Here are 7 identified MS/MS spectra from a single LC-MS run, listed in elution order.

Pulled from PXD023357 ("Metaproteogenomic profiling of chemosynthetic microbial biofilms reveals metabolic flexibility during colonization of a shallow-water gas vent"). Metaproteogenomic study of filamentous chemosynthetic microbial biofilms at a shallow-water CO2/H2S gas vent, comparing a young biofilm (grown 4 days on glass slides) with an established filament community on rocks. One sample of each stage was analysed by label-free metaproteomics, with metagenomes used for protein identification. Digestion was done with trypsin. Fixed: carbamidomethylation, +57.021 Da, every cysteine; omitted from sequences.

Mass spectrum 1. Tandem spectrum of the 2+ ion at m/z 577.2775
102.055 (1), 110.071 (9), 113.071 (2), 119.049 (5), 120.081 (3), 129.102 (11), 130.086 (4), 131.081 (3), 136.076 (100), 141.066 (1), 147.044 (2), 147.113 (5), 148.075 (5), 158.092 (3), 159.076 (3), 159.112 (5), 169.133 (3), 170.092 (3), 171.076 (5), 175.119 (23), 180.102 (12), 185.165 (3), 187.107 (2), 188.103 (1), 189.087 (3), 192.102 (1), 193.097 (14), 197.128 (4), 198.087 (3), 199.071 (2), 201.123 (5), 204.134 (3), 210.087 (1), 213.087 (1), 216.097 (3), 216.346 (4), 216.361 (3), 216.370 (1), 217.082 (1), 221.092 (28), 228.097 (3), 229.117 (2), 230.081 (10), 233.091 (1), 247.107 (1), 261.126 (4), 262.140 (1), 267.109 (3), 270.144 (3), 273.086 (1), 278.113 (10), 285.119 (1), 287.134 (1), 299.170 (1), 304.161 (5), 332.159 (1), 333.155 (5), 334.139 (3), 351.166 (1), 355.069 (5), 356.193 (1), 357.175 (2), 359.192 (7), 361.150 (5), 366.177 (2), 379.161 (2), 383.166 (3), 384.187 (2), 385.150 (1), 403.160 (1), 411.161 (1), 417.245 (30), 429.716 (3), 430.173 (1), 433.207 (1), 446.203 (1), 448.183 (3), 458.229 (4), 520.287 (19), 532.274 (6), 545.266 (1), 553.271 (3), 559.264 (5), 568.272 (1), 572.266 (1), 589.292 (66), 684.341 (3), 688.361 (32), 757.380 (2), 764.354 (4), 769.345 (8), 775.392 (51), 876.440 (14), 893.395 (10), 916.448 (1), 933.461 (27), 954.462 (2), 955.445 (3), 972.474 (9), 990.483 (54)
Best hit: YGGTSVGDLER
Probability correct: 0.99
Close rivals: none close
Precursor mass error: -0.6 ppm
Precursor neutral mass: 1152.540 Da
Residues the ladder does not order: none
Peak annotations: 102.055 -> E immonium | 131.081 -> int GT-CO | 136.076 -> Y immonium | 141.066 -> int GT-H2O | 158.092 -> y1-NH3 | 159.076 -> int GT | 159.112 -> int SV-CO | 171.076 -> int TS-H2O | 175.119 -> y1 | 187.107 -> int SV | 189.087 -> int TS | 193.097 -> a2 | 198.087 -> int GGT-H2O | 201.123 -> int DL-CO | 216.097 -> int GGT | 221.092 -> b2 | 229.117 -> int DL | 278.113 -> b3 | 287.134 -> y2-NH3 | 304.161 -> y2 | 351.166 -> a4 | 361.150 -> b4-H2O | 379.161 -> b4 | 417.245 -> y3 | 429.716 -> y8-H2O++ | 448.183 -> b5-H2O | 458.229 -> y9-H2O++ | 532.274 -> y4 | 568.272 -> parent-H2O++ | 572.266 -> y5-NH3 | 589.292 -> y5 | 688.361 -> y6 | 757.380 -> y7-H2O | 775.392 -> y7 | 876.440 -> y8 | 933.461 -> y9 | 972.474 -> y10-H2O | 990.483 -> y10

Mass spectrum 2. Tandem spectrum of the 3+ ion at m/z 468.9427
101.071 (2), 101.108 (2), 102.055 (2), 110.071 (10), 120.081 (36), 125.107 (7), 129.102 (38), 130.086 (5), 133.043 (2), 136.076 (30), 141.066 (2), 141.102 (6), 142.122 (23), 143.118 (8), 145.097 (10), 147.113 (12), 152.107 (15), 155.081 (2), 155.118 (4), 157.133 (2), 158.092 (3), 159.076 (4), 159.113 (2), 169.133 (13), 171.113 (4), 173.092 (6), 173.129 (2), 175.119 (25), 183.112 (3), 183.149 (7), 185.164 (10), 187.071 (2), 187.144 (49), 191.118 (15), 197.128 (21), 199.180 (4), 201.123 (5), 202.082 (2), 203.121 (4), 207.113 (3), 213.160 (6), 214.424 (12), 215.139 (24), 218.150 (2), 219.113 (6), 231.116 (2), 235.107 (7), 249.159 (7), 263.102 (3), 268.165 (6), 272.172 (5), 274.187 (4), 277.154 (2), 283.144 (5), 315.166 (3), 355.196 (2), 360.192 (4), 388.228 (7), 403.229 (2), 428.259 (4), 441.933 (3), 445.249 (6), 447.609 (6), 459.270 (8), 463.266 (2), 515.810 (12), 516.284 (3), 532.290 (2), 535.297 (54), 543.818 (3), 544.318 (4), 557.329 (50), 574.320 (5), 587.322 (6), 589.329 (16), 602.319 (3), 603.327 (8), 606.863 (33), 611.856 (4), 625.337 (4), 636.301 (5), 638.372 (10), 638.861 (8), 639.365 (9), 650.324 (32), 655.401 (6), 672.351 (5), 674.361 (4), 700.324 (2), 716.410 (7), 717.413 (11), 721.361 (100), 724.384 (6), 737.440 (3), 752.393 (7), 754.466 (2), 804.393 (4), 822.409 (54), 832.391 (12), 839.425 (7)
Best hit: KVM[Oxidation]LYVGGLRPR
Probability correct: 0.90
Close rivals: none close
Precursor mass error: -0.6 ppm
Precursor neutral mass: 1403.806 Da
Residues the ladder does not order: G7-R10
Peak annotations: 101.108 -> a1 | 136.076 -> Y immonium | 158.092 -> y1-NH3 | 175.119 -> y1 | 272.172 -> y2 | 447.609 -> parent-CH4SO+++ | 459.270 -> y8++ | 463.266 -> parent-NH3+++ | 515.810 -> y9++ | 557.329 -> y10-CH4SO++ | 589.329 -> y10++ | 606.863 -> y11-CH4SO++ | 638.372 -> y6-NH3 | 638.861 -> y11++ | 639.365 -> y11++ iso1 | 655.401 -> y6 | 737.440 -> y7-NH3 | 754.466 -> y7

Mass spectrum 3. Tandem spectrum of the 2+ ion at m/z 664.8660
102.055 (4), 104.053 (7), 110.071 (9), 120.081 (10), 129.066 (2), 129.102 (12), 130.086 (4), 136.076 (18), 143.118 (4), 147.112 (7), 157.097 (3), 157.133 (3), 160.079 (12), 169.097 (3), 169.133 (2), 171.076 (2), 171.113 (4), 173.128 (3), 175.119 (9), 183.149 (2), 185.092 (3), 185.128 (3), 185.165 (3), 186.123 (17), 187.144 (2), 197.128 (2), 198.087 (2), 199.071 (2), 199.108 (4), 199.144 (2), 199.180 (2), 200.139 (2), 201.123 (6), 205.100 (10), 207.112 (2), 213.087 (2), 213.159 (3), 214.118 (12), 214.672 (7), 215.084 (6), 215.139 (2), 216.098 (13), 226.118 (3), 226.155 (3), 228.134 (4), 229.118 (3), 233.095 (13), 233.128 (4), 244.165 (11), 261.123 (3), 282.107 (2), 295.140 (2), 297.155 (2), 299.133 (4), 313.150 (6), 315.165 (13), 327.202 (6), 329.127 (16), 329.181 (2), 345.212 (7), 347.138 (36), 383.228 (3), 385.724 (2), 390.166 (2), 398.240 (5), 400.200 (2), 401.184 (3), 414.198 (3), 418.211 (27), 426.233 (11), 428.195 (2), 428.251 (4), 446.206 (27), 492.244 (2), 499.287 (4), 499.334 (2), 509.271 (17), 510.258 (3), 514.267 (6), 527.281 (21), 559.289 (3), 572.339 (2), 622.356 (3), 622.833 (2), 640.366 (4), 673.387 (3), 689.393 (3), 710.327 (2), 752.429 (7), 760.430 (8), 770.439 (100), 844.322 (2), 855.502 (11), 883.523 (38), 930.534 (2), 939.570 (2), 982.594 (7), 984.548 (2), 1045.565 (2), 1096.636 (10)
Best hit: MTNVIPTNLTPK
Probability correct: 0.99
Close rivals: none close
Precursor mass error: +0.4 ppm
Precursor neutral mass: 1327.717 Da
Residues the ladder does not order: M1-T2, N8-L9
Peak annotations: 104.053 -> M immonium | 129.102 -> y1-H2O | 130.086 -> y1-NH3 | 147.112 -> y1 | 171.113 -> int PT-CO | 185.165 -> int VI-CO | 186.123 -> int NV-CO | 187.144 -> int LT-CO | 197.128 -> int LT-H2O | 198.087 -> int TN-H2O | 199.108 -> int PT | 200.139 -> int NL-CO | 205.100 -> a2 | 213.159 -> int VI | 214.118 -> int NV | 215.084 -> b2-H2O | 215.139 -> int LT | 216.098 -> int TN | 226.155 -> y2-H2O | 228.134 -> int NL | 233.095 -> b2 | 244.165 -> y2 | 295.140 -> int PTN-H2O | 297.155 -> int TNV-H2O | 313.150 -> int PTN | 315.165 -> int TNV | 327.202 -> y3-H2O | 329.127 -> b3-H2O | 329.181 -> int TNL | 345.212 -> y3 | 347.138 -> b3 | 385.724 -> y7++ | 418.211 -> a4 | 426.233 -> int IPTN | 428.195 -> b4-H2O | 428.251 -> int TNVI | 446.206 -> b4 | 527.281 -> int PTNLT | 559.289 -> b5 | 572.339 -> y5 | 673.387 -> y6 | 752.429 -> y7-H2O | 770.439 -> y7 | 883.523 -> y8 | 982.594 -> y9 | 1096.636 -> y10

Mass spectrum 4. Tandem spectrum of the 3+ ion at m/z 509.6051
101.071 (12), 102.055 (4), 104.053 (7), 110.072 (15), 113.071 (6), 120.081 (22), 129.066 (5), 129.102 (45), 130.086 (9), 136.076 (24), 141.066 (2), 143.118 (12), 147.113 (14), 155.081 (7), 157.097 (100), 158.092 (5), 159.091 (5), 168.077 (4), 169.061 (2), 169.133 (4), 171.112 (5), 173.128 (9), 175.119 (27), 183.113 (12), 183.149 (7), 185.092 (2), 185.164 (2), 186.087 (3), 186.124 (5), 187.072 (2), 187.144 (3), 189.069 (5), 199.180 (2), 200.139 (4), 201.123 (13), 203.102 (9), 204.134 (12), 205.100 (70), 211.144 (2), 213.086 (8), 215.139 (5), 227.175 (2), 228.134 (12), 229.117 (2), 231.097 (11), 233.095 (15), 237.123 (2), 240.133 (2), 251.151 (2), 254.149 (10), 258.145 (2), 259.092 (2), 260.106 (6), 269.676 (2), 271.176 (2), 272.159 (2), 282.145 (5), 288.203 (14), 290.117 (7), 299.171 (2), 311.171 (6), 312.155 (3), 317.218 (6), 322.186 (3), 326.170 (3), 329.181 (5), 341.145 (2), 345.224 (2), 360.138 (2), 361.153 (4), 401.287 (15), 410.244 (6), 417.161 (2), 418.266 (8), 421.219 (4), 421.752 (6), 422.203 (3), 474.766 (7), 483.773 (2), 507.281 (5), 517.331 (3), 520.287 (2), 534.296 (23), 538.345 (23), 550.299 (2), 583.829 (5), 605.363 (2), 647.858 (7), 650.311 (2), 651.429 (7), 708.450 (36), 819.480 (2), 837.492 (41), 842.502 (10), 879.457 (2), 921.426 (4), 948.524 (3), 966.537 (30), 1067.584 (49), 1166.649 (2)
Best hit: TMGAVTEEGLHLIR
Probability correct: 0.99
Close rivals: none close
Precursor mass error: +0.8 ppm
Precursor neutral mass: 1525.793 Da
Residues the ladder does not order: T1-M2
Peak annotations: 101.071 -> int GA-CO | 102.055 -> E immonium | 104.053 -> M immonium | 110.072 -> H immonium | 129.066 -> int GA | 143.118 -> int AV-CO | 158.092 -> y1-NH3 | 169.061 -> int EG-H2O | 171.112 -> int AV | 173.128 -> int VT-CO | 175.119 -> y1 | 183.113 -> int VT-H2O | 187.072 -> int EG | 189.069 -> int MG | 199.180 -> int LI-CO | 201.123 -> int VT | 203.102 -> int TE-CO | 205.100 -> a2 | 213.086 -> int TE-H2O | 227.175 -> int LI | 228.134 -> int GAV | 231.097 -> int TE | 233.095 -> b2 | 251.151 -> int LH | 254.149 -> int AVT-H2O | 259.092 -> int EE | 260.106 -> int MGA | 269.676 -> y4++ | 271.176 -> y2-NH3 | 272.159 -> int AVT | 288.203 -> y2 | 290.117 -> b3 | 329.181 -> int GAVT | 360.138 -> int TEE | 361.153 -> b4 | 401.287 -> y3 | 410.244 -> y7-H2O++ | 417.161 -> int TEEG | 474.766 -> y8-H2O++ | 483.773 -> y8++ | 534.296 -> y9++ | 538.345 -> y4 | 583.829 -> y10++ | 647.858 -> y12++ | 651.429 -> y5 | 708.450 -> y6 | 819.480 -> y7-H2O | 837.492 -> y7 | 948.524 -> y8-H2O | 966.537 -> y8 | 1067.584 -> y9 | 1166.649 -> y10

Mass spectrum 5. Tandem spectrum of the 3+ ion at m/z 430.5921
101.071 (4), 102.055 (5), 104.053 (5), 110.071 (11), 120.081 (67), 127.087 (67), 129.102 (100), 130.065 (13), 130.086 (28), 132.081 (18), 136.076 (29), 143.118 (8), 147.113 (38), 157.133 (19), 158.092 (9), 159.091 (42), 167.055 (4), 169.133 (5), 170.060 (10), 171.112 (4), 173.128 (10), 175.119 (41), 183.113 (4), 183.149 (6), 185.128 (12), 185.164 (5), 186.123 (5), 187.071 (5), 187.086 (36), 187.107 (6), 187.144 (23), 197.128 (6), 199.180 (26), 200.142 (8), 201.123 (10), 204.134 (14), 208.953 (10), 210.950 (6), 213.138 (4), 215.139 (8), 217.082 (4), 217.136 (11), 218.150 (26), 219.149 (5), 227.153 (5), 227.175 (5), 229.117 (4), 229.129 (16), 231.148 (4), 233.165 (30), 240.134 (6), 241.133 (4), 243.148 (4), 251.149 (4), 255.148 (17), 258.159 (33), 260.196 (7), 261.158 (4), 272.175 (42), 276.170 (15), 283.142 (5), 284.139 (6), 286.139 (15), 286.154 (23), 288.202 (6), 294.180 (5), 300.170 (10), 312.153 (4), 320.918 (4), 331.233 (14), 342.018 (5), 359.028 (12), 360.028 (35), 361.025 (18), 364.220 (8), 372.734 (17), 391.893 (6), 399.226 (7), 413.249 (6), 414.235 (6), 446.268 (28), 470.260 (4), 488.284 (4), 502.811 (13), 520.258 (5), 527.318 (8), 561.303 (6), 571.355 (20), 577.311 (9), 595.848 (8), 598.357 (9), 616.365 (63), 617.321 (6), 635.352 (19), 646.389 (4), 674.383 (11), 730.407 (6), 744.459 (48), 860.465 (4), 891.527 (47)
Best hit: VWIFKGEVLAK
Probability correct: 0.99
Close rivals: none close
Precursor mass error: +0.1 ppm
Precursor neutral mass: 1288.754 Da
Residues the ladder does not order: G6-E7
Peak annotations: 102.055 -> E immonium | 120.081 -> F immonium | 129.102 -> y1-H2O | 130.086 -> y1-NH3 | 147.113 -> y1 | 159.091 -> W immonium | 201.123 -> y2-NH3 | 218.150 -> y2 | 258.159 -> a2 | 286.139 -> int GEV | 286.154 -> b2 | 300.170 -> y6-NH3++ | 331.233 -> y3 | 364.220 -> y7-NH3++ | 372.734 -> y7++ | 399.226 -> int GEVL | 414.235 -> int KGEV | 446.268 -> y8++ | 502.811 -> y9++ | 595.848 -> y10++ | 598.357 -> y6-H2O | 616.365 -> y6 | 744.459 -> y7 | 860.465 -> b7 | 891.527 -> y8

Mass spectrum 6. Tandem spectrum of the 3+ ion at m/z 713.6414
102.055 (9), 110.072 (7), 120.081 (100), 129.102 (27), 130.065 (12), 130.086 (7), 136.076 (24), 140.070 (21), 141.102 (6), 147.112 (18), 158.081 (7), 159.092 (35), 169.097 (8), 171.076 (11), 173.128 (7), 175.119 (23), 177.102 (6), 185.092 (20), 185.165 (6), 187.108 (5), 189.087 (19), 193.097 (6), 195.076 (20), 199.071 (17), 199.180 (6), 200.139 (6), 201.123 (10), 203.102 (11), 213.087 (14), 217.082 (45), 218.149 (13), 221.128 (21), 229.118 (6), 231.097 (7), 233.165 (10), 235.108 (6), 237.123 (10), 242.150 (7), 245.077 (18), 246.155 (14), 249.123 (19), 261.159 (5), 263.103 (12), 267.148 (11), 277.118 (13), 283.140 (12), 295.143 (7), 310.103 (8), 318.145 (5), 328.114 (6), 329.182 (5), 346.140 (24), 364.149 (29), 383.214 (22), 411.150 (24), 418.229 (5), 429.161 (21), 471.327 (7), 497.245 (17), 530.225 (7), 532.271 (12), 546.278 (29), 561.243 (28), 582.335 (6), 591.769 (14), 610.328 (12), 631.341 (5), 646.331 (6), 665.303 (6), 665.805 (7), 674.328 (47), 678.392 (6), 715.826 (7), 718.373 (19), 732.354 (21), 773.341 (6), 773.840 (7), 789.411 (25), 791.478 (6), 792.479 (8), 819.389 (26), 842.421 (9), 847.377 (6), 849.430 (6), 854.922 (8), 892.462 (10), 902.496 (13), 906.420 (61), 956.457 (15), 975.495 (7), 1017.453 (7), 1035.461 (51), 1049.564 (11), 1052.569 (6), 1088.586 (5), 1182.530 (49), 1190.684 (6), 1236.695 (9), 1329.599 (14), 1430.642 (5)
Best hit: ETDTFDTFFESSWYHAR
Probability correct: 0.99
Close rivals: none close
Precursor mass error: +0.3 ppm
Precursor neutral mass: 2137.902 Da
Residues the ladder does not order: E1-T2, D3-F5
Peak annotations: 102.055 -> a1 | 110.072 -> H immonium | 120.081 -> F immonium | 136.076 -> Y immonium | 159.092 -> W immonium | 175.119 -> y1 | 203.102 -> a2 | 213.087 -> b2-H2O | 231.097 -> b2 | 246.155 -> y2 | 328.114 -> b3-H2O | 346.140 -> int DTF-H2O | 364.149 -> int DTF | 383.214 -> y3 | 429.161 -> b4-H2O | 546.278 -> y4 | 591.769 -> y9++ | 665.303 -> y10++ | 665.805 -> y10++ iso1 | 715.826 -> y11++ | 732.354 -> y5 | 773.341 -> y12++ | 773.840 -> y12++ iso1 | 819.389 -> y6 | 906.420 -> y7 | 1017.453 -> y8-H2O | 1035.461 -> y8 | 1182.530 -> y9 | 1329.599 -> y10 | 1430.642 -> y11

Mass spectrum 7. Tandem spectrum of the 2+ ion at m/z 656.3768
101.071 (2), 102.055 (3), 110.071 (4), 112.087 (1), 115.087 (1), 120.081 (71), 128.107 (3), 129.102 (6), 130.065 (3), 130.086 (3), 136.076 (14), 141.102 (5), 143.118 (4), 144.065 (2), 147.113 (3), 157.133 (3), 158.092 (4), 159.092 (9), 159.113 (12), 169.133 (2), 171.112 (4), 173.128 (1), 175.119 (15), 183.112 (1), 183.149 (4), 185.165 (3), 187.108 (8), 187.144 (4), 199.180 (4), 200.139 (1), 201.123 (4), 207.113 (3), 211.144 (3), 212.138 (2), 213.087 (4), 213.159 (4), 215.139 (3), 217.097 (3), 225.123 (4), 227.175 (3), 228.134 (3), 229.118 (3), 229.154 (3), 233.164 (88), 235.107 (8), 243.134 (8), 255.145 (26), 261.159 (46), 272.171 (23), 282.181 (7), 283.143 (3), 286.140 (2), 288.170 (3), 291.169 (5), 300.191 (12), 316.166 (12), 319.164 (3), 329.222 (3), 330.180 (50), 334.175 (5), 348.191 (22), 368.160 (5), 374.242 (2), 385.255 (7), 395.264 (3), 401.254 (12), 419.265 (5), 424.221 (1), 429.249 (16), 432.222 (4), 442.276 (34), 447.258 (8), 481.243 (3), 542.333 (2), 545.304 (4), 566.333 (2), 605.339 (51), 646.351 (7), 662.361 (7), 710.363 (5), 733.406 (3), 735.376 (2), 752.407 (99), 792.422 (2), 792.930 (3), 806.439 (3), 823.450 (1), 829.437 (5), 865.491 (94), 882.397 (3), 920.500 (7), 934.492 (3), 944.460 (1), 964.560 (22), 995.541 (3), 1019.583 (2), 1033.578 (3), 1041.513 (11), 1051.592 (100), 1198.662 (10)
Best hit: LFSVLFYGLPR
Probability correct: 0.99
Close rivals: none close
Precursor mass error: +0.3 ppm
Precursor neutral mass: 1310.739 Da
Residues the ladder does not order: none
Peak annotations: 112.087 -> R-NH3 immonium | 120.081 -> F immonium | 136.076 -> Y immonium | 143.118 -> int GL-CO | 158.092 -> y1-NH3 | 159.113 -> int SV-CO | 171.112 -> int GL | 175.119 -> y1 | 183.149 -> int LP-CO | 185.165 -> int VL-CO | 187.108 -> int SV | 207.113 -> int FS-CO | 211.144 -> int LP | 213.159 -> int VL | 217.097 -> int FS-H2O | 233.164 -> a2 | 235.107 -> int FS | 255.145 -> y2-NH3 | 261.159 -> b2 | 272.171 -> y2 | 282.181 -> int SVL-H2O | 300.191 -> int SVL | 316.166 -> int FSV-H2O | 330.180 -> b3-H2O | 334.175 -> int FSV | 348.191 -> b3 | 368.160 -> int FYG | 385.255 -> y3 | 419.265 -> a4 | 424.221 -> int LFY | 429.249 -> b4-H2O | 442.276 -> y4 | 447.258 -> b4 | 481.243 -> int LFYG | 542.333 -> b5-H2O | 605.339 -> y5 | 735.376 -> y6-NH3 | 752.407 -> y6 | 865.491 -> y7 | 964.560 -> y8 | 1033.578 -> y9-H2O | 1051.592 -> y9 | 1198.662 -> y10